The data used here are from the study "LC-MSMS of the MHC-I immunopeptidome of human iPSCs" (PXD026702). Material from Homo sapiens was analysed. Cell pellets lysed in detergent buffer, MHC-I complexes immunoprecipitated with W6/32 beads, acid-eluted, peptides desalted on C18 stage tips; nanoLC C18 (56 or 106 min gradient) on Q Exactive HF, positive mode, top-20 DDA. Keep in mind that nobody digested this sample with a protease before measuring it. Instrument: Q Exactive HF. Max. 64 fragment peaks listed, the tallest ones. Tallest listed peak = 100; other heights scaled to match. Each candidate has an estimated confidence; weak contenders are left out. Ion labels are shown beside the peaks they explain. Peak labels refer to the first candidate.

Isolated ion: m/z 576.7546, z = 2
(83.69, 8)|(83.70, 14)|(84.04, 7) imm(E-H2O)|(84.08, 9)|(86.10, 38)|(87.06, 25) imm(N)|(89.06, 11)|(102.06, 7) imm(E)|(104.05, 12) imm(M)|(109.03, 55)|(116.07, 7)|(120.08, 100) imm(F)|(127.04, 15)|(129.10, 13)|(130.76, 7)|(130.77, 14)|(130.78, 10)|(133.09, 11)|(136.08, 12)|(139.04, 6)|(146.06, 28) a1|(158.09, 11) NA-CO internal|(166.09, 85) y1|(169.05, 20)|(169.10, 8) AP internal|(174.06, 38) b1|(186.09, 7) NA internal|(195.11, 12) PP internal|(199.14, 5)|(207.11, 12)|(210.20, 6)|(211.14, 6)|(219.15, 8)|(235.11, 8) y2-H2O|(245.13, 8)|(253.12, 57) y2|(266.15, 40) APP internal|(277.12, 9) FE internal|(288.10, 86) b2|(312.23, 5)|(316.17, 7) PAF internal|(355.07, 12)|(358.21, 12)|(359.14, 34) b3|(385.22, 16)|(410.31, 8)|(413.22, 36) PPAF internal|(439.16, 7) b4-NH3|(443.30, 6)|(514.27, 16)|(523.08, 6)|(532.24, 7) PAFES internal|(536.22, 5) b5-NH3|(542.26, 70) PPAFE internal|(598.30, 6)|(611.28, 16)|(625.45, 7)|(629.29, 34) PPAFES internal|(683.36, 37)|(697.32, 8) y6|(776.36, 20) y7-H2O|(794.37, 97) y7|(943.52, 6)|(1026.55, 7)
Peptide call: [+42.0106]-MNAPPAFESF
Conf.: 99%
Formula: C53H73N11O16S
Calculated mass: 1151.4957 Da
Precursor mass error: -1.0 ppm
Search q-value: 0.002
Precursor neutral mass: 1151.495 Da
Residues the ladder does not order: P5-E8